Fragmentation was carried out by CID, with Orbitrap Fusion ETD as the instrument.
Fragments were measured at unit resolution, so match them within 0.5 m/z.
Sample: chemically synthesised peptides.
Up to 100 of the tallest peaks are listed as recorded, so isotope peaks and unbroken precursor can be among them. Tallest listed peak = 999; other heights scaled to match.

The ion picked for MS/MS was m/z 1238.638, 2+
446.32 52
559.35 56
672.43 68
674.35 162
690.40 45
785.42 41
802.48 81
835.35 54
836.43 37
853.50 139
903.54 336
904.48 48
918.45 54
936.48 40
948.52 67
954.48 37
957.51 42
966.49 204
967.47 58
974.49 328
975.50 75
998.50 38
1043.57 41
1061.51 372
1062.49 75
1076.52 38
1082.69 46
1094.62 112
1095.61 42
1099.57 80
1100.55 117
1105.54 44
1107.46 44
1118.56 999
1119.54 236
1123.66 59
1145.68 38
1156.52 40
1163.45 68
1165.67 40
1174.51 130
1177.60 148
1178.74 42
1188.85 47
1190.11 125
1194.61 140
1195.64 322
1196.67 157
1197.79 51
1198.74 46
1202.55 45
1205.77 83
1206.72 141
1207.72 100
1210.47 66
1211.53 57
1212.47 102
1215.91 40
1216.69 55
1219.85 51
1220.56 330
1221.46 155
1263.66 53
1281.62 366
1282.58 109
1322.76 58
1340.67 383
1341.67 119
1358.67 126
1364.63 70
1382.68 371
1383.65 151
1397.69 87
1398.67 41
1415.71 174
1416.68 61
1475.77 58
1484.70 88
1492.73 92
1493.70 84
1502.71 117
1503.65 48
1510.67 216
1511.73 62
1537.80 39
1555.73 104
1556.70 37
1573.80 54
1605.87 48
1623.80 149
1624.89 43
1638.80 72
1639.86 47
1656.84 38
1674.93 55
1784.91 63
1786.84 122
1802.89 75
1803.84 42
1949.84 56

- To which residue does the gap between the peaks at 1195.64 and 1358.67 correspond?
  The gap amounts to 163.03; the matching residue is tyrosine (Y) at residue mass 163.06.

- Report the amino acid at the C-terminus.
  Lysine, i.e. K.

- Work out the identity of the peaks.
    446.32 y4
  559.35 y5
  674.35 y6
  802.48 y7
  903.54 y8
  974.49 y9
  1061.51 y10
  1118.56 y11
  1281.62 y12
  1382.68 y13
  1510.67 y14
  1623.80 y15
  1786.84 y16
  1949.84 y17
  1082.69 y19^2+
  690.40 b6
  853.50 b7
  966.49 b8
  1094.62 b9
  1195.64 b10
  1358.67 b11
  1415.71 b12
  1502.71 b13
  1573.80 b14
  1674.93 b15
  1802.89 b16
  785.42 y7-17
  957.51 y9-17
  1043.57 y10-18
  1100.55 y11-18
  1263.66 y12-18
  1364.63 y13-18
  1492.73 y14-18
  1605.87 y15-18
  672.43 b6-18
  835.35 b7-18
  948.52 b8-18
  1076.52 b9-18
  1177.60 b10-18
  1340.67 b11-18
  1397.69 b12-18
  1484.70 b13-18
  1555.73 b14-18
  1656.84 b15-18
  1784.91 b16-18
  904.48 y8 isotope
  967.47 b8 isotope
  1062.49 y10 isotope
  1095.61 b9 isotope
  1119.54 y11 isotope
  1178.74 b10-18 isotope
  1196.67 b10 isotope
  1282.58 y12 isotope
  1383.65 y13 isotope
  1416.68 b12 isotope
  1503.65 b13 isotope
  1511.73 y14 isotope
  1624.89 y15 isotope
  1803.84 b16 isotope

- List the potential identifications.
  - AIQITYYLQTYGSATQDLIGEK 0.99

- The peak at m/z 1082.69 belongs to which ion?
  The annotation at m/z 1082.69 is y19^2+, which stands for the last 19 residues (ITYYLQTYGSATQDLIGEK), charge 2+.

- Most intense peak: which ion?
  The signal at m/z 1118.56 corresponds to y11, namely the last 11 residues (GSATQDLIGEK), charge 1+.

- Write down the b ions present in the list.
  b6, b7, b8, b9, b10, b11, b12, b13, b14, b15 and b16.